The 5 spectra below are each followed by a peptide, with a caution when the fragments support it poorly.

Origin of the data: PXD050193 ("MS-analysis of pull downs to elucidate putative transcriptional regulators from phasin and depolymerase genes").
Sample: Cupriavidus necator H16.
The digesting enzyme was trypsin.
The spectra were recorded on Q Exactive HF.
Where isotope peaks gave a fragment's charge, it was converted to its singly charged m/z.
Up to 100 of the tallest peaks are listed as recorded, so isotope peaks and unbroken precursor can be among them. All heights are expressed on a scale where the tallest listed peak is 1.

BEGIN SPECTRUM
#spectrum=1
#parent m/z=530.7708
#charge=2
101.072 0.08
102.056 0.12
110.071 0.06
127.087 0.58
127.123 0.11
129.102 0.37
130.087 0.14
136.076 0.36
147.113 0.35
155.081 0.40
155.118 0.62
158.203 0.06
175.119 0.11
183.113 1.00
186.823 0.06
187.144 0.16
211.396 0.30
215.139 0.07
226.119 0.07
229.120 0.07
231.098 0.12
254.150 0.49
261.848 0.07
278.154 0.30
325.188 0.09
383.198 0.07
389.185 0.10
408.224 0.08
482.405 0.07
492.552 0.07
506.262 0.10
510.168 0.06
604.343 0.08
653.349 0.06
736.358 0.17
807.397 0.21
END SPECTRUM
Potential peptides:
  [+26.0157]-VGAATEVEMK 90%
Intensity explained: 60% | Species: Cupriavidus necator
Assignments:
183.113 b2
155.118 a2
254.150 b3
129.102 y1-H2O
147.113 y1
278.154 y2
807.397 y7
736.358 y6
130.087 y1-NH3
102.056 imm. E
231.098 int TE
506.262 y4
389.185 y3-H2O
325.188 b4
408.224 b5-H2O
229.120 int EV

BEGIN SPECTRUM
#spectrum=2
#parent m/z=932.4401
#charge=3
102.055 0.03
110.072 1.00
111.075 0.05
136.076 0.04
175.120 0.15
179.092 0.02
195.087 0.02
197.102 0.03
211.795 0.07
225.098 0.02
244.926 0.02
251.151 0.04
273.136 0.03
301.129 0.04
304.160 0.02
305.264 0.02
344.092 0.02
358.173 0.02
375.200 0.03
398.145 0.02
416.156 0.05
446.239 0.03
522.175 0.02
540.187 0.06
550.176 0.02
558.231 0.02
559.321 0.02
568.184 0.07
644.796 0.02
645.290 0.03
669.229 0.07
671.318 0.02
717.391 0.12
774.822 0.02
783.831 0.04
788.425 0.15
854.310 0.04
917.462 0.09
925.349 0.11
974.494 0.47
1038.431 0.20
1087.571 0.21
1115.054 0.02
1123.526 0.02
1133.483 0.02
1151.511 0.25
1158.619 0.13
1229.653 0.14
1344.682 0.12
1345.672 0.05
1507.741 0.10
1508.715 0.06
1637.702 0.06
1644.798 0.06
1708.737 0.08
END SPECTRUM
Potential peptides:
  C[+39.9949]AESHTGQALIHYDAALGEAGTLAAER 70%
  something unlisted 30%
Assignments:
110.072 imm. H
974.494 y10
1151.511 b11
1087.571 y11
1038.431 b10
788.425 y8
175.120 y1
1229.653 y13
1158.619 y12
717.391 y7
1344.682 y14
925.349 b9
1507.741 y15
917.462 y9
1708.737 b16
568.184 b5
669.229 b6
1637.702 b15
540.187 a5
1644.798 y16
416.156 int HYD
111.075 imm. H isotope
783.831 b14(2+)
136.076 imm. Y
854.310 b8
251.151 int IH
301.129 int HY
273.136 int HY-CO
375.200 y3
197.102 int SH-CO
446.239 y4
102.055 imm. E
550.176 b5-H2O
1123.526 a11
559.321 y5
644.796 b12(2+)
344.092 b3
358.173 y3-NH3
304.160 y2
774.822 b14-H2O(2+)
225.098 int SH

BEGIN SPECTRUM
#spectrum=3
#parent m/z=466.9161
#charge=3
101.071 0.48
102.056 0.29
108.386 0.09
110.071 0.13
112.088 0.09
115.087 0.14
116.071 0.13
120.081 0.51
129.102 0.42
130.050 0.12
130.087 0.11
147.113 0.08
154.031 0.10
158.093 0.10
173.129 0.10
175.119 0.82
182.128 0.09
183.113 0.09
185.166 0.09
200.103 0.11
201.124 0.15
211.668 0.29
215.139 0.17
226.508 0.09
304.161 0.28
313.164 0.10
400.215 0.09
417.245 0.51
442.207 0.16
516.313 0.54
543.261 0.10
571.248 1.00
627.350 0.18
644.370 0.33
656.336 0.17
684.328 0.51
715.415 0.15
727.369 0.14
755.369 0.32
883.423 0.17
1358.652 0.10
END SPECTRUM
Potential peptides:
  [+42.0106]-RNEELAQVLER 85%
  something unlisted 15%
Molecular formula: C58H99N19O21 | Intensity explained: 68% | Species: Cupriavidus necator
Assignments:
571.248 b4
175.119 y1
516.313 y4
417.245 y3
684.328 b5
101.071 imm. Q
644.370 y5
755.369 b6
102.056 imm. E
304.161 y2
627.350 y5-NH3
656.336 a5
883.423 b7
442.207 b3
715.415 y6
727.369 a6
200.103 int AQ
158.093 y1-NH3
313.164 b2
400.215 y3-NH3
112.088 imm. R-NH3

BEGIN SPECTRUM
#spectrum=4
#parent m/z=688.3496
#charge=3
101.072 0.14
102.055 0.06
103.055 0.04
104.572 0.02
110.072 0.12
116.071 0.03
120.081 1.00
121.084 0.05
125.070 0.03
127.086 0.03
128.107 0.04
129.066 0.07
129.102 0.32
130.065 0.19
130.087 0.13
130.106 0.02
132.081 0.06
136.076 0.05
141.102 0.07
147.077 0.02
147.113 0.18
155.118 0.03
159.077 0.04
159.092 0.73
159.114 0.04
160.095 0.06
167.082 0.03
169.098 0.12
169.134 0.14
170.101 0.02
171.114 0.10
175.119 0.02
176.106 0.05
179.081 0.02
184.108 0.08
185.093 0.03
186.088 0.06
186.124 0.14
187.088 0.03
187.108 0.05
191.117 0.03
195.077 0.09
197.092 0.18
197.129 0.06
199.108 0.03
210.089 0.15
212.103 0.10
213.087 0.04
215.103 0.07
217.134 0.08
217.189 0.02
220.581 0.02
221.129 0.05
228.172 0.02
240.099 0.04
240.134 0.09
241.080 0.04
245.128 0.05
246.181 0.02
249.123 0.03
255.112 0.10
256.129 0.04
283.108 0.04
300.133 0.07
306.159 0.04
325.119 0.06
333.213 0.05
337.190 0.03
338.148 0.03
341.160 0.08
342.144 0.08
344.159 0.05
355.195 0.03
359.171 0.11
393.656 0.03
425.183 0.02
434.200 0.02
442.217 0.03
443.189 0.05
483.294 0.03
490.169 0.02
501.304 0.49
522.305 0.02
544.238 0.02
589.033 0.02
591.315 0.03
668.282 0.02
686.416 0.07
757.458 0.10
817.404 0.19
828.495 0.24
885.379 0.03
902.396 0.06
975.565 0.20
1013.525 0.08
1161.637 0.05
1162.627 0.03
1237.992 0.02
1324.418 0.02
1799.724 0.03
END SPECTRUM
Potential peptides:
  NPFTGQEQWFAAK[+57.0215]PASVK 90%
Molecular formula: C95H139N25O27 | Intensity explained: 64% | Species: Cupriavidus necator
Assignments:
120.081 imm. F
159.092 imm. W
501.304 y5
129.102 y1-H2O
828.495 y8
975.565 y9
147.113 y1
101.072 imm. Q
130.087 y1-NH3
169.098 int PA
359.171 b3
757.458 y7
212.103 b2
195.077 b2-NH3
217.134 int PF-CO
184.108 a2
341.160 b3-H2O
342.144 b3-NH3
141.102 int PA-CO
686.416 y6
160.095 imm. W isotope
902.396 b8
102.055 imm. E
186.088 int GQ
121.084 imm. F isotope
1161.637 y10
245.128 int PF
221.129 int FT-CO
187.108 int SV
443.189 b4-NH3
333.213 y3
256.129 int PAS
159.077 int TG
159.114 int SV-CO
249.123 int FT
355.195 int PASV
483.294 y5-H2O
885.379 b8-NH3
434.200 int FTGQ
246.181 y2
170.101 int PA isotope
228.172 y2-H2O
130.106 y1-H2O isotope

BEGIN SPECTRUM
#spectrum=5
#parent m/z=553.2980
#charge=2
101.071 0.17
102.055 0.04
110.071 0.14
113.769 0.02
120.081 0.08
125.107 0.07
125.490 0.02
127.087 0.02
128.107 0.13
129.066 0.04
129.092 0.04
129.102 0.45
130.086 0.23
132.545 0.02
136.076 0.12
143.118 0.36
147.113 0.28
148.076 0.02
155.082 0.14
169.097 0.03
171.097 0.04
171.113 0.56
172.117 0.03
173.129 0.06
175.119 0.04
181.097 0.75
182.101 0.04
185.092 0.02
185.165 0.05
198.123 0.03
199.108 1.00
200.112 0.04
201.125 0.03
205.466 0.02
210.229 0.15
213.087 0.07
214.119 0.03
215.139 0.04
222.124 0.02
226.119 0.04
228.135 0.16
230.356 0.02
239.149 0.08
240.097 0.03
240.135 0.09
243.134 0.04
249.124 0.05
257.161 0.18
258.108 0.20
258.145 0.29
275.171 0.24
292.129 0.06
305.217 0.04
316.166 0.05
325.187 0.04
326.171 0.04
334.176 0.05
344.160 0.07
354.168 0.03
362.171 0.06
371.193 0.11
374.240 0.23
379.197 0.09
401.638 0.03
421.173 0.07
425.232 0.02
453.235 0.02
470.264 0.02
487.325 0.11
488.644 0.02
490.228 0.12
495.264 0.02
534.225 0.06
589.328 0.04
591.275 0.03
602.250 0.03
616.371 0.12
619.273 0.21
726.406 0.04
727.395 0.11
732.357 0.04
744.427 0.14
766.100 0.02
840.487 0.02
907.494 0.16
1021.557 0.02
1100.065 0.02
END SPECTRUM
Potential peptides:
  [+26.0157]-ATYQEIVQK 90%
Intensity explained: 72% | Species: Cupriavidus necator
Assignments:
199.108 b2
181.097 b2-H2O
171.113 a2
129.102 y1-H2O
258.145 y2-NH3
147.113 y1
275.171 y2
130.086 y1-NH3
374.240 y3
619.273 b5
258.108 int QE
257.161 y2-H2O
101.071 imm. Q
228.135 int VQ
907.494 y7
744.427 y6
490.228 b4
616.371 y5
136.076 imm. Y
487.325 y4
371.193 int QEI
727.395 y6-NH3
421.173 int YQE
344.160 b3-H2O
362.171 b3
292.129 int YQ
334.176 a3
215.139 int EI-CO
732.357 b6
243.134 int EI
200.112 b2 isotope
102.055 imm. E
182.101 b2-H2O isotope
726.406 y6-H2O
172.117 a2 isotope
240.097 int QE-H2O
591.275 a5
602.250 b5-NH3
470.264 int QEIV